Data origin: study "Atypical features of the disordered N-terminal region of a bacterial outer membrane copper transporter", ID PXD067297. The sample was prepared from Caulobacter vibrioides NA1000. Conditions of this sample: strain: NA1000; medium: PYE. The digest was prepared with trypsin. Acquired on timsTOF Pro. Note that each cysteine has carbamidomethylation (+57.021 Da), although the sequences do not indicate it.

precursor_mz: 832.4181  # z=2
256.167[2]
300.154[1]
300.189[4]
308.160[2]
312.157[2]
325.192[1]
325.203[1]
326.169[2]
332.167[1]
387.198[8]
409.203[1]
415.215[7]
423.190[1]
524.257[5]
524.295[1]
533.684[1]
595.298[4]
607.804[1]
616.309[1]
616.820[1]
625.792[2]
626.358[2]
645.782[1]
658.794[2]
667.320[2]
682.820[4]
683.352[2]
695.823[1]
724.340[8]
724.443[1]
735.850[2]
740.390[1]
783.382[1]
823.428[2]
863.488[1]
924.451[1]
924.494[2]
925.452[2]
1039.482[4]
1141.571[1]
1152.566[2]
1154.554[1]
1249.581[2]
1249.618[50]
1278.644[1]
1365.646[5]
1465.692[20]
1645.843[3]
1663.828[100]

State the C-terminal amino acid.
Arginine, symbol R.

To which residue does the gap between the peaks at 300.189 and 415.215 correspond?
Observed 115.026, residue mass 115.027, matched to aspartate (D).

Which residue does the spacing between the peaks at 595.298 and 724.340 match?
A gap of 129.042 fits glutamate (E), residue mass 129.043.

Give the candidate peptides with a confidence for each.
VVTDPIDTVEAHPDR, 0.99

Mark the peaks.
{"300.15": "int. VEA", "300.19": "b3", "326.17": "int. DPI", "387.20": "y3", "415.22": "b4", "524.26": "y4", "595.30": "y5", "616.31": "y11-H2O(2+)", "682.82": "y12(2+)", "724.34": "y6", "740.39": "b7", "823.43": "prec-H2O(2+)", "924.45": "y8", "1039.48": "y9", "1152.57": "y10", "1249.62": "y11", "1465.69": "y13", "1663.83": "prec"}

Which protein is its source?
Bifunctional protein PutA (putA, A0A0H3C5Q1), residues 482 to 496.

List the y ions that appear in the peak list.
y3, y4, y5, y6, y8, y9, y10, y11, y12 and y13.

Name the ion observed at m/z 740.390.
The peak at m/z 740.390 is b7: the first 7 residues (VVTDPID), charge 1+.

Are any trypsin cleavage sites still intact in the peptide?
Missed cleavages: none.